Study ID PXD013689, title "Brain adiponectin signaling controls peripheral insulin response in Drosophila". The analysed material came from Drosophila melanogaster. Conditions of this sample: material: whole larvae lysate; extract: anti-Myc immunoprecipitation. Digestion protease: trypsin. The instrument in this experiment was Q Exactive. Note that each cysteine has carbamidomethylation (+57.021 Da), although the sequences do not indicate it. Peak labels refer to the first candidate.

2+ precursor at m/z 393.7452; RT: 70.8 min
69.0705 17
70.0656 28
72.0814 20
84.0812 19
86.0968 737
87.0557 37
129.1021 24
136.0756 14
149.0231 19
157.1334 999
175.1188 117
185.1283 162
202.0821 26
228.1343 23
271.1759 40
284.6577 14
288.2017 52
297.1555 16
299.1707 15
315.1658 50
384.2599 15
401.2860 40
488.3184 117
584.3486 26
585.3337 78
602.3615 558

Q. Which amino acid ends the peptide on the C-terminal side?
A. It is arginine (R).

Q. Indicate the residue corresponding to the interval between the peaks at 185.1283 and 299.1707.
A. For a gap of 114.0424, the match is asparagine (N), with residue mass 114.0429.

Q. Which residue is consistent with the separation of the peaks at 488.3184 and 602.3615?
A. Spacing 114.0431 -> asparagine (N), residue mass 114.0429.

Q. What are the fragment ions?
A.
175.1188,y1 +R
288.2017,y2 +L
401.2860,y3 +L
488.3184,y4 +S
602.3615,y5 +N
185.1283,b2 +AI
299.1707,b3 +N
384.2599,y3-NH3
584.3486,y5-H2O
585.3337,y5-NH3
157.1334,a2
271.1759,a3
202.0821,internal NS
228.1343,internal IN
297.1555,internal INS-H2O
315.1658,internal INS
86.0968,imm(L/I)
87.0557,imm(N)

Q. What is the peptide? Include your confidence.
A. AINSLLR [very strong, 98%]

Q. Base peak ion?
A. m/z 157.1334 corresponds to a2, i.e. the first 2 residues (AI), charge 1+, minus CO.